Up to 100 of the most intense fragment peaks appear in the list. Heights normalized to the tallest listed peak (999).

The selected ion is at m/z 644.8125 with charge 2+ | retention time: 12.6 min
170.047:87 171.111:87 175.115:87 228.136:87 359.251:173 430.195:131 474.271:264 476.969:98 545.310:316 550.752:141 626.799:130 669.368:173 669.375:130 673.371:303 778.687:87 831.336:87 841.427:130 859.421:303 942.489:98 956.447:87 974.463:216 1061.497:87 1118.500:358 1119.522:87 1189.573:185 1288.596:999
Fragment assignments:
474.271: y4
545.310: y5 +A
673.371: y6 +Q
859.421: y8 +GE
974.463: y9 +D
1061.497: y10 +S
1118.500: y11 +G
1189.573: y12 +A
171.111: b2 +VA
228.136: b3 +G
430.195: b5 +SD
841.427: y8-H2O
956.447: y9-H2O
550.752: y11-H2O^2
Putative IDs: {"VAGSDGEQADAIR": "high"}
Modified residues: none
Calculated monoisotopic mass: 1287.6055 Da
Explained intensity: 55%
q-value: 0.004
Peptide ends: one end was not made by the enzyme
Order not fixed by the main ion series: G6-E7, D10-R13

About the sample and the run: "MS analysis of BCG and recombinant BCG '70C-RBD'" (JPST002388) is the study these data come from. Protein digestion was performed with trypsin. Which instrument? TripleTOF 5600.